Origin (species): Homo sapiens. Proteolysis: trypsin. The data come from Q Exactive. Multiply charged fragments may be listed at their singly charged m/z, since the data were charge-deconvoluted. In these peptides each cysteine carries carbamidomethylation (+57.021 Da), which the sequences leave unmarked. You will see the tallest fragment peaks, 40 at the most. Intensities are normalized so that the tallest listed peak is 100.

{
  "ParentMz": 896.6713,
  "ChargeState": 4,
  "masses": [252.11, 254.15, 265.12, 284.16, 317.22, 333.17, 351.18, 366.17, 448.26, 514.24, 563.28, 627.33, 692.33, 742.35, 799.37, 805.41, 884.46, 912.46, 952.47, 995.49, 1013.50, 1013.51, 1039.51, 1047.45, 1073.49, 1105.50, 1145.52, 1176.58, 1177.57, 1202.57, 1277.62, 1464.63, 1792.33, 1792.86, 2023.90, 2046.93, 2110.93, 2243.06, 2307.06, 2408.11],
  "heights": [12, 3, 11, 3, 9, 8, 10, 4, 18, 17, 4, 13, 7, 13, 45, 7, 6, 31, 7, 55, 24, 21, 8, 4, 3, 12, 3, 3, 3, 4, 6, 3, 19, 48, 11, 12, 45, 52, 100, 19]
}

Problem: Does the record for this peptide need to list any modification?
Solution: Yes, list deamidation on N6 and oxidation on M21.

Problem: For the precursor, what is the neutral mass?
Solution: 3582.656 Da, obtained as 4 × (m/z − 1.00728).

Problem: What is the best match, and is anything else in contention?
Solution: HNVYIN(+0.98)GITYTPVSSTNEKDM(+15.99)YSFLEDMGLK [99%]

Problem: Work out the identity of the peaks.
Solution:
ion	m/z
y3	317.22
y4	448.26
y5	563.28
y6	692.33
y7	805.41
y8	952.47
y9	1039.51
y10	1202.57
y12	1464.63
y17	2023.90
y18	2110.93
y19 2+	1105.50
y20	2307.06
y21	2408.11
b2	252.11
b3	351.18
b4	514.24
b5	627.33
b6	742.35
b7	799.37
b8	912.46
b9	1013.51
b11	1277.62
y18-CH4SO	2046.93
y18-NH3 2+	1047.45
y20-CH4SO	2243.06
y20-NH3 2+	1145.52
b3-H2O	333.17
b9-H2O	995.49
a8	884.46
precursor 2+	1792.33
internal TY	265.12
internal PVS	284.16
internal TYT	366.17

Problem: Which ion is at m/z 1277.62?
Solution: Peak at m/z 1277.62, assigned b11: the first 11 residues (HNVYINGITYT), charge 1+.

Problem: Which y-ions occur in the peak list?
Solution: y3, y4, y5, y6, y7, y8, y9, y10, y12, y17, y18, y19, y20 and y21.